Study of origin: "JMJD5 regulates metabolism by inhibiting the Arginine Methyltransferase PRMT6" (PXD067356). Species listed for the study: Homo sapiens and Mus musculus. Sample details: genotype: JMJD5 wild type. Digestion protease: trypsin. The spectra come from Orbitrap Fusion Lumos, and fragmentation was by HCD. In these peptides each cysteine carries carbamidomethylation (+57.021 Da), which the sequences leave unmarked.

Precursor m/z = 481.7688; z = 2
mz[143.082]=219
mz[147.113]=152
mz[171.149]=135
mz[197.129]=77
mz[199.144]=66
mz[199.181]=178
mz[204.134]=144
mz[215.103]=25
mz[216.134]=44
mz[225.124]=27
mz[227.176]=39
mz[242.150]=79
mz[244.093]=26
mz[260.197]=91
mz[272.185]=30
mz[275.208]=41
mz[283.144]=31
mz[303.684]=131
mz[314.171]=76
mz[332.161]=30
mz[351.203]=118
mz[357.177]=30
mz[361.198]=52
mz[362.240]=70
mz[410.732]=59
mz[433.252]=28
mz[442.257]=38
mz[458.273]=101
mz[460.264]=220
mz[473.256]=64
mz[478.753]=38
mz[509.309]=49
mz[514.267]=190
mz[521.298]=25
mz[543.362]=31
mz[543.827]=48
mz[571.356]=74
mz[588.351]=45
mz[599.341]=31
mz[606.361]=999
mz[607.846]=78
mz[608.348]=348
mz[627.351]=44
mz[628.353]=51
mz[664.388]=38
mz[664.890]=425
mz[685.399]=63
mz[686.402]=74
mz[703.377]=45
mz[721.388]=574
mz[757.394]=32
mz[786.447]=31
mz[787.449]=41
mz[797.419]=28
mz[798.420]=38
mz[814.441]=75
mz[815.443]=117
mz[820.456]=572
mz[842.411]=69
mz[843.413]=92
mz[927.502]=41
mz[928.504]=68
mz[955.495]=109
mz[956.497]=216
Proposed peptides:
* (+43.01)-VVDPFSKK (80%)
Ions assigned:
mz[143.082]=219 (b1)
mz[147.113]=152 (y1)
mz[171.149]=135 (unknown)
mz[197.129]=77 (unknown)
mz[199.144]=66 (unknown)
mz[199.181]=178 (unknown)
mz[204.134]=144 (unknown)
mz[215.103]=25 (int(VD))
mz[216.134]=44 (int(SK))
mz[225.124]=27 (unknown)
mz[227.176]=39 (unknown)
mz[242.150]=79 (b2)
mz[244.093]=26 (unknown)
mz[260.197]=91 (unknown)
mz[272.185]=30 (unknown)
mz[275.208]=41 (y2)
mz[283.144]=31 (unknown)
mz[303.684]=131 (y5++)
mz[314.171]=76 (unknown)
mz[332.161]=30 (int(PFS))
mz[351.203]=118 (unknown)
mz[357.177]=30 (b3)
mz[361.198]=52 (y6++)
mz[362.240]=70 (y3)
mz[410.732]=59 (y7++)
mz[433.252]=28 (unknown)
mz[442.257]=38 (unknown)
mz[458.273]=101 (unknown)
mz[460.264]=220 (unknown)
mz[473.256]=64 (prec-NH3++)
mz[478.753]=38 (unknown)
mz[509.309]=49 (y4)
mz[514.267]=190 (unknown)
mz[521.298]=25 (unknown)
mz[543.362]=31 (unknown)
mz[543.827]=48 (unknown)
mz[571.356]=74 (unknown)
mz[588.351]=45 (y5-H2O)
mz[599.341]=31 (unknown)
mz[606.361]=999 (y5)
mz[607.846]=78 (unknown)
mz[608.348]=348 (unknown)
mz[627.351]=44 (unknown)
mz[628.353]=51 (unknown)
mz[664.388]=38 (unknown)
mz[664.890]=425 (unknown)
mz[685.399]=63 (unknown)
mz[686.402]=74 (unknown)
mz[703.377]=45 (y6-H2O)
mz[721.388]=574 (y6)
mz[757.394]=32 (unknown)
mz[786.447]=31 (unknown)
mz[787.449]=41 (unknown)
mz[797.419]=28 (unknown)
mz[798.420]=38 (b7-H2O)
mz[814.441]=75 (unknown)
mz[815.443]=117 (unknown)
mz[820.456]=572 (y7)
mz[842.411]=69 (unknown)
mz[843.413]=92 (unknown)
mz[927.502]=41 (unknown)
mz[928.504]=68 (unknown)
mz[955.495]=109 (unknown)
mz[956.497]=216 (unknown)